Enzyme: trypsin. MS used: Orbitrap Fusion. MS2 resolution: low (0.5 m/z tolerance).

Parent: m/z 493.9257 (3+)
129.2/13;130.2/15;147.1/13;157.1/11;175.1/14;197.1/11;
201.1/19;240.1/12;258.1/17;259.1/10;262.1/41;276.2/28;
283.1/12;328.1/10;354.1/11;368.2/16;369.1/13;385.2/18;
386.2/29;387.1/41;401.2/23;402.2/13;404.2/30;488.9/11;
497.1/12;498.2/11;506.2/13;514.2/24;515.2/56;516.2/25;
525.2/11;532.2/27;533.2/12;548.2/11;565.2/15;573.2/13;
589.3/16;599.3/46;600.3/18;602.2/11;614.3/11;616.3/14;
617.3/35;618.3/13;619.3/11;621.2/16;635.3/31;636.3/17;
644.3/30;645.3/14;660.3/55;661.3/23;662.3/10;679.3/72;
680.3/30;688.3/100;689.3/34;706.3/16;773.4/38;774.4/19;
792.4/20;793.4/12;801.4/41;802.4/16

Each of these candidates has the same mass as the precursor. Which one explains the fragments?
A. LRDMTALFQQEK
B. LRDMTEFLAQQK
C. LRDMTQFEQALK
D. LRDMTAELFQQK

A
The b and y ion matches total 14 for A, 7 for B, 8 for C and 8 for D.

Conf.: 0.99
Fragment ions: 147.1 (y1), 258.1 (y2-H2O), 276.2 (y2), 368.2 (b3-NH3), 385.2 (b3), 386.2 (y3-H2O), 387.1 (y3-NH3), 401.2 (b7 2+), 404.2 (y3), 514.2 (y4-H2O), 515.2 (y4-NH3), 532.2 (y4), 533.2 (y4 iso1), 548.2 (y9 2+), 589.3 (a5), 599.3 (b5-H2O), 617.3 (b5), 618.3 (b5 iso1), 679.3 (y5), 680.3 (y5 iso1), 688.3 (b6), 689.3 (b6 iso1), 792.4 (y6), 793.4 (y6 iso1), 801.4 (b7), 802.4 (b7 iso1)